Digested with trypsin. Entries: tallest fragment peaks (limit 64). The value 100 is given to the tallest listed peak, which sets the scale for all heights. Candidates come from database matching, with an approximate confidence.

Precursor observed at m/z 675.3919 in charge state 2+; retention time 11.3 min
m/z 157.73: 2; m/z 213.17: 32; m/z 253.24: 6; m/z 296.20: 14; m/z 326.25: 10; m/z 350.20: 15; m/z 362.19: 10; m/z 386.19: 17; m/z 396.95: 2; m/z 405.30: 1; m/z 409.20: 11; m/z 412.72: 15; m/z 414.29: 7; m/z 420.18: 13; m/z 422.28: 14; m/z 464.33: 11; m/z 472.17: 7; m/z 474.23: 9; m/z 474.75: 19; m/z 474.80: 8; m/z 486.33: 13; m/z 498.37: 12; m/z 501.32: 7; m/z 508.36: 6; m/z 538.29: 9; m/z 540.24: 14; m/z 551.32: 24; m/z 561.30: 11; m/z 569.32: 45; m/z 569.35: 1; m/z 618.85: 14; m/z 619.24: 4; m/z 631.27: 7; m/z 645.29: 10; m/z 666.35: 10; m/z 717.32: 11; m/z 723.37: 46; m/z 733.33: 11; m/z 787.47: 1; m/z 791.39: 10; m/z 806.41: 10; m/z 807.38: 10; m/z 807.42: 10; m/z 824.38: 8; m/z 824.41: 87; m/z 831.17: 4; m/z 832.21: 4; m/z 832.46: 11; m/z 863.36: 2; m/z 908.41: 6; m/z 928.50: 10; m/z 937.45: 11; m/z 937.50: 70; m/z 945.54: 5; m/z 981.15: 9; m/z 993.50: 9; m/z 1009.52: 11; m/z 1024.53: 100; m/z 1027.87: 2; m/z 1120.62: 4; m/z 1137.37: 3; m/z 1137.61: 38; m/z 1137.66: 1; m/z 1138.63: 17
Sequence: LVLSLTGDEFKK
Reliability: 99%
Close rivals: none
Molecular formula: C62H104N14O19
Share of listed intensity explained: 55%
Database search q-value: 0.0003
Precursor neutral mass: 1348.769 Da
Residues the ladder does not order: F10-K12
Interpreted peaks: y3 = 422.28, y4 = 551.32, y5 = 666.35, y6 = 723.37, y6^2+ = 362.19, y7 = 824.41, y7^2+ = 412.72, y8 = 937.50, y9 = 1024.53, y10 = 1137.61, y10^2+ = 569.32, y11^2+ = 618.85, b9 = 928.50, y7-H2O = 806.41, y7-NH3 = 807.38, b5-H2O = 508.36, y7-H2O M+1 = 807.42